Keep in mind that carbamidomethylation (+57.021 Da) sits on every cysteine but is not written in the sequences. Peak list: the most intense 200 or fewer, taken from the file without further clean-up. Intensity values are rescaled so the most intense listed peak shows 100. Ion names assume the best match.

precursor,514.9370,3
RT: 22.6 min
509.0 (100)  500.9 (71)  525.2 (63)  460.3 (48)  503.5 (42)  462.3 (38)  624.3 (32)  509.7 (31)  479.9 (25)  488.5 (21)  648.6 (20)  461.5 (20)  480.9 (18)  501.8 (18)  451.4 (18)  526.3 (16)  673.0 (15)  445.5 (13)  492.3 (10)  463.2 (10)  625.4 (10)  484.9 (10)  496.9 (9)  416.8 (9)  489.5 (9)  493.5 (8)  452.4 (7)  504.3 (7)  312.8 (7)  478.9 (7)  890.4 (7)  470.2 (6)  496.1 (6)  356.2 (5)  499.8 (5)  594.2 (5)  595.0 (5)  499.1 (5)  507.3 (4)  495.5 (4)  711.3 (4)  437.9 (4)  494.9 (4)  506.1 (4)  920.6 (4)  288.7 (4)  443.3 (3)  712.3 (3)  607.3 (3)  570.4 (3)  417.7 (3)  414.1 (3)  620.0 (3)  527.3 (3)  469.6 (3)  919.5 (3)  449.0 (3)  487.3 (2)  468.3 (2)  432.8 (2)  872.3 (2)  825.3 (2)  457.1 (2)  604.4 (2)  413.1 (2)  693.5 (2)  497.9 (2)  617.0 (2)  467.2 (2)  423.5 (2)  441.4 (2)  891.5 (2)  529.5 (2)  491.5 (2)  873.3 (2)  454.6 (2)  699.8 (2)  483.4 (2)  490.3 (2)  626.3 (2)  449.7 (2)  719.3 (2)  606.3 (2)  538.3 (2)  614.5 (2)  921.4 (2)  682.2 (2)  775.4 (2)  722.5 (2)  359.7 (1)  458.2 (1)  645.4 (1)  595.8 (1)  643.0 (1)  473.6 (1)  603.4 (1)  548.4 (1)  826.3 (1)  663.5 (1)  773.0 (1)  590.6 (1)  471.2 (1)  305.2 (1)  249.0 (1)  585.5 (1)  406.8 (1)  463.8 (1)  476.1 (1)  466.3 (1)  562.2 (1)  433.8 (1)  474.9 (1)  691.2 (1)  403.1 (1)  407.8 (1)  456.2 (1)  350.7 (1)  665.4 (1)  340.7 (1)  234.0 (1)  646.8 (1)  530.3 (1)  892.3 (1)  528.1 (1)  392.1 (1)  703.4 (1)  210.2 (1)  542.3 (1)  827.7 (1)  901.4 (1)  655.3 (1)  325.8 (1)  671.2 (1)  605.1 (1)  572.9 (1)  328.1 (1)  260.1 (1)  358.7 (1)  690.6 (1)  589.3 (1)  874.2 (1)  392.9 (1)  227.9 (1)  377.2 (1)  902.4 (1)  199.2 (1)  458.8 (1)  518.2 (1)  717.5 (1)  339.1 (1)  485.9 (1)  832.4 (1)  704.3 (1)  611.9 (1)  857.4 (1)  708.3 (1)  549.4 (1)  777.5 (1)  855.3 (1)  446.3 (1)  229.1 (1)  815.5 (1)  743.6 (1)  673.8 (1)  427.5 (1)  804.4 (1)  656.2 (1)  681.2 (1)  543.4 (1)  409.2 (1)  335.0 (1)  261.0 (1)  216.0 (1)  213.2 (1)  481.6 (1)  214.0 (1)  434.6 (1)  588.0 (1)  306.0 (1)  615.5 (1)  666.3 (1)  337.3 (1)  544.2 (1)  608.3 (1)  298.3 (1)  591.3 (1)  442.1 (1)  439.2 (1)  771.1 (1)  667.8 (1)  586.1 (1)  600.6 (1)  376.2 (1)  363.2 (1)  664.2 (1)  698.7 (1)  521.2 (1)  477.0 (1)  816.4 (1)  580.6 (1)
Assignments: y4 at 468.3 | y5 at 525.2 | y6 at 624.3 | y7 at 711.3 | y8 at 825.3 | y9^2 at 470.2 | b4 at 457.1 | b5 at 604.4 | b7^2 at 416.8 | b8 at 919.5 | b8^2 at 460.3 | b9^2 at 509.7 | b11^2 at 620.0 | y5-18 at 507.3 | b8-18^2 at 451.4 | b9-18^2 at 500.9 | precursor-18^3 at 509.0 | y5 iso1 at 526.3 | y6 iso1 at 625.4 | y8 iso1 at 826.3
Peptide matches:
1. KVQTFNNSVGYASK | 0.99
Elemental formula: C68H107N19O22; Calculated monoisotopic mass: 1541.7838 Da; Bond coverage: 8 of 13

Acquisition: The material is from Eubacterium limosum. Protein cleavage by trypsin. Acquisition instrument: Orbitrap Fusion. The fragment scans are low resolution (about ±0.5 m/z).